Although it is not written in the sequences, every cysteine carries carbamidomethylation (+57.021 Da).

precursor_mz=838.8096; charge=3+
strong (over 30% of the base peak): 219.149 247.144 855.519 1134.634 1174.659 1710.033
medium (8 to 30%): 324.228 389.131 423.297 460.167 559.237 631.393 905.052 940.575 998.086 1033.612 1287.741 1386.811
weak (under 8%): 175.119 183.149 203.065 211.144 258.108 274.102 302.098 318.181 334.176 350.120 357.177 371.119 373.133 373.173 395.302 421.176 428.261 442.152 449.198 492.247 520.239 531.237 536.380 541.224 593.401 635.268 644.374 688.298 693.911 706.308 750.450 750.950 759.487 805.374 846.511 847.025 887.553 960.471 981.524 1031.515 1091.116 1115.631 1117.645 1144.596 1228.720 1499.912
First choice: FVSDADAVPLLVLGTEQKPFLVR
Confidence in the match: 0.90
Calculated mass: 2513.3894 Da
Mass error: +7.0 ppm
Explained intensity: 85%
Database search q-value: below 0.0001
Order not shown by the fragments: F1-V2, P9-L10, T15-E16, P19-V22
Fragment assignments:
175.12 → y1
183.15 → internal-PL-28
203.07 → internal-SD
211.14 → internal-PL
219.15 → a2
247.14 → b2
258.11 → internal-EQ
274.10 → internal-SDA
302.10 → internal-DAD
324.23 → internal-PLL
334.18 → b3
357.18 → internal-ADAV
373.13 → internal-DADA
373.17 → internal-VSDA
389.13 → internal-SDAD
423.30 → internal-VPLL
449.20 → b4
492.25 → a5
520.24 → b5
536.38 → internal-PLLVL
593.40 → internal-PLLVLG
631.39 → y5
635.27 → b6
644.37 → y11(2+)
688.30 → b7-18
693.91 → y12(2+)
706.31 → b7
750.45 → y13(2+)
750.95 → y13(2+) M+1
759.49 → y6
805.37 → b8
846.51 → y15-18(2+)
855.52 → y15(2+)
887.55 → y7
905.05 → y16(2+)
940.58 → y17(2+)
998.09 → y18(2+)
1033.61 → y19(2+)
1091.12 → y20(2+)
1117.65 → y9
1134.63 → y21(2+)
1174.66 → y10
1287.74 → y11
1386.81 → y12
1710.03 → y15

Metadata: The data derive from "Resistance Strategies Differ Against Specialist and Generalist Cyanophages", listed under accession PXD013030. Recorded for this sample: organism: Synechococcus; treatment: cyanophage infection. The proteins had been digested by trypsin. The mass spectrometer used was Q Exactive, with HCD as the fragmentation method.